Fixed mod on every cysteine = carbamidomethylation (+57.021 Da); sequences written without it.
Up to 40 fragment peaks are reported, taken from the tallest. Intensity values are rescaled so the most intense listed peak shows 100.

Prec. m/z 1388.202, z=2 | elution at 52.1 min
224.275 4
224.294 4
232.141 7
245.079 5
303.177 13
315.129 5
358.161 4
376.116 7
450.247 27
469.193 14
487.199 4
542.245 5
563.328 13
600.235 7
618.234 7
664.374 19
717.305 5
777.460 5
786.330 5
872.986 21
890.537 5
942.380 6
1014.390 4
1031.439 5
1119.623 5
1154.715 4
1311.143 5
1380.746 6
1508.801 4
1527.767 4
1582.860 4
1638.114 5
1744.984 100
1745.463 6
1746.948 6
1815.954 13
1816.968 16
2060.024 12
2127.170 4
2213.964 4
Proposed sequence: ELDEMVNEAPGPINFTQLLTLFAGR, probability 99%
Chemical formula: C124H195N31O39S; Matched intensity: 71%; Backbone bonds with an ion: 13 of 24; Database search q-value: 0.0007; Neutral mass: 2774.389 Da; Order not fixed by the main ion series: E1-D3, N7-A9, P10-I13, N14-Q17, G24-R25
What each peak is: y16+ = 1744.98 | y4+ = 450.25 | y16++ = 872.99 | y6+ = 664.37 | b4-H2O+ = 469.19 | y5+ = 563.33 | y3+ = 303.18 | b5+ = 618.23 | b5-H2O+ = 600.24 | y2+ = 232.14 | internal-DEM = 376.12 | b8-H2O+ = 942.38 | y12+ = 1380.75 | b9+ = 1031.44 | b6+ = 717.31 | internal-NEA = 315.13 | y8+ = 890.54 | y7+ = 777.46 | b9-NH3+ = 1014.39 | b4+ = 487.20 | b3+ = 358.16

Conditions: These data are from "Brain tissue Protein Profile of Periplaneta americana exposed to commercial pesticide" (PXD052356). The material is from Periplaneta americana. Sample conditions: material: brain tissue; treatment: commercial pesticide (Laxman Rekha). Digestion protease: trypsin. The spectra come from Q Exactive, and fragmentation was by HCD.